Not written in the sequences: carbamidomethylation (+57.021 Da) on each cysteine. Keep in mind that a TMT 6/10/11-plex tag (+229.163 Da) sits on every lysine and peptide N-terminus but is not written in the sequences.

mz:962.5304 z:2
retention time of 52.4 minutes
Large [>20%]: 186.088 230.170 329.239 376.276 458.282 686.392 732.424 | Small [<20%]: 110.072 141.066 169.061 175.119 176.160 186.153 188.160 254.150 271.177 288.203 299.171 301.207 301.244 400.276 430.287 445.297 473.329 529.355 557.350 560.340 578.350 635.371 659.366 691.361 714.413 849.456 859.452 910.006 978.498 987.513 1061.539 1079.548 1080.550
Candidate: VEVEYETLPGW[Oxidation]K - 0.90
Elemental formula: C84[13C]8H140N16[15N]2O26
Theoretical neutral mass: 1923.0395 Da
Precursor mass error: +3.5 ppm
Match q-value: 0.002
Species: Mus musculus
Neutral mass: 1923.046 Da
Fragment assignments: 230.170 is tag ion, 301.244 is a1, 329.239 is b1, 376.276 is y1, 430.287 is a2, 458.282 is b2, 529.355 is a3, 557.350 is b3, 560.340 is y2-H2O, 578.350 is y2, 635.371 is y3, 686.392 is b4, 714.413 is y4-H2O, 732.424 is y4, 849.456 is b5, 978.498 is b6, 1061.539 is b7-H2O, 1079.548 is b7, 1080.550 is b7 isotope

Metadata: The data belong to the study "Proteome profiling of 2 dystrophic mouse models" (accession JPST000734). The material is from Mus musculus. Protein digestion was performed with trypsin. For these measurements the instrument was Q Exactive and fragmentation was done by HCD.